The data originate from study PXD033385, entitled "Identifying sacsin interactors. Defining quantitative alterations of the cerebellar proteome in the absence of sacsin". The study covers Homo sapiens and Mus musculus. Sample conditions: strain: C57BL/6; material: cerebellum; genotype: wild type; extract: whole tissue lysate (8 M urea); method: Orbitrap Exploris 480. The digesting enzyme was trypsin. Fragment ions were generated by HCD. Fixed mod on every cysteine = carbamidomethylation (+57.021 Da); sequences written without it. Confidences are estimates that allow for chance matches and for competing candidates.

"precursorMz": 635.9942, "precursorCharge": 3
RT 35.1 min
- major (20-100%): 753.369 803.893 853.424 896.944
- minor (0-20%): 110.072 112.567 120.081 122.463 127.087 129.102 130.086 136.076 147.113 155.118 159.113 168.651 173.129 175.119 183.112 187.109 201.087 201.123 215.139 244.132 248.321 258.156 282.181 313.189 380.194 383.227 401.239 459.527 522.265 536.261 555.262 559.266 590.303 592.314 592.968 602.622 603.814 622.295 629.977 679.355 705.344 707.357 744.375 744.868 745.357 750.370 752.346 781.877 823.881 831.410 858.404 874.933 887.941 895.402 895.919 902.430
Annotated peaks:
- 753.369: y13 2+
- 803.893: y14 2+
- 853.424: y15 2+
- 896.944: y16 2+
- 201.123: b2
- 173.129: a2
- 282.181: b3-H2O
- 258.156: internal-RT
- 136.076: immonium Y
- 603.814: y10 2+
- 401.239: b4
- 887.941: y16-H2O 2+
- 522.265: y4
- 175.119: y1
- 383.227: b4-H2O
- 183.112: b2-H2O
- 187.109: internal-SV
- 536.261: y14 3+
- 159.113: internal-SV-CO
- 201.087: internal-AE
Peptide candidates: {"LSVTPSDRTAELNSYPR": "90%"}
Modifications: none
Elemental formula: C81H132N24O29
Calculated monoisotopic mass: 1904.9592 Da
Bonds covered: 7 of 16
From protein: Kinase suppressor of Ras 1 (Ksr1, Q61097)
Position in protein: 90-106
Protein's organism: Mus musculus
Residues whose order the peaks leave open: P5-D7, R8-N13, S14-P16